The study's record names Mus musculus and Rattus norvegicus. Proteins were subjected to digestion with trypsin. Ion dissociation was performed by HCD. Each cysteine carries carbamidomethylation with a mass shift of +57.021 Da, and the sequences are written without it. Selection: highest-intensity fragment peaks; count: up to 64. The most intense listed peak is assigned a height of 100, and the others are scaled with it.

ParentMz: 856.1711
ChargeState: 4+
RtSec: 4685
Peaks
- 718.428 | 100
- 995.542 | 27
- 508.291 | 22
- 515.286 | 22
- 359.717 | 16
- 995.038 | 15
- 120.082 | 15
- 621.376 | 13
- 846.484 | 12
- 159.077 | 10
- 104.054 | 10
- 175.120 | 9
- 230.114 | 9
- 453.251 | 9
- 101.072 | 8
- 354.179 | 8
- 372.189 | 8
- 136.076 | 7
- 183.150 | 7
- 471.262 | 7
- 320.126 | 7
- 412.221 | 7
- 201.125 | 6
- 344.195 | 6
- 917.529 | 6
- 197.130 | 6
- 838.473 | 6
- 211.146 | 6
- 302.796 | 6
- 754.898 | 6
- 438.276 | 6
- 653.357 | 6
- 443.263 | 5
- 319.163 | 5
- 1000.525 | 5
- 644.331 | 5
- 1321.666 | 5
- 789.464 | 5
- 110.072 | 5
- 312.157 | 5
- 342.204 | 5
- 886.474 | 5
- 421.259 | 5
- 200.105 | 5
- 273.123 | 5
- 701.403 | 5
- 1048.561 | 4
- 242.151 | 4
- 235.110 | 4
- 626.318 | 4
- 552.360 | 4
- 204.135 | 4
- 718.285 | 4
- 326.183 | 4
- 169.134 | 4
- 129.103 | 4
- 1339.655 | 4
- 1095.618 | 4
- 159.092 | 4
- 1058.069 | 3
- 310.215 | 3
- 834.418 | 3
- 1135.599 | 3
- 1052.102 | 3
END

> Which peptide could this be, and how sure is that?
GTGGVVTDFDGDGMLDLILSHGESMAQPLSVFR [99%]

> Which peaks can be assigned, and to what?
175.120 -> y1, 421.259 -> y3, 508.291 -> y4, 621.376 -> y5, 718.428 -> y6, 359.717 -> y6(2+), 846.484 -> y7, 917.529 -> y8, 1048.561 -> y9, 1135.599 -> y10, 1321.666 -> y12, 886.474 -> y16(2+), 1000.525 -> y18(2+), 159.077 -> b2, 273.123 -> b4, 372.189 -> b5, 471.262 -> b6, 701.403 -> y6-NH3, 354.179 -> b5-H2O, 453.251 -> b6-H2O, 344.195 -> a5, 443.263 -> a6, 183.150 -> internal PL-CO, 200.105 -> internal AQ, 201.125 -> internal VT, 211.146 -> internal PL, 320.126 -> internal FDG, 342.204 -> internal LDL, 101.072 -> Q immonium, 104.054 -> M immonium, 110.072 -> H immonium, 120.082 -> F immonium

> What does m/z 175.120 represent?
The peak at m/z 175.120 is y1: the last residue (R), charge 1+.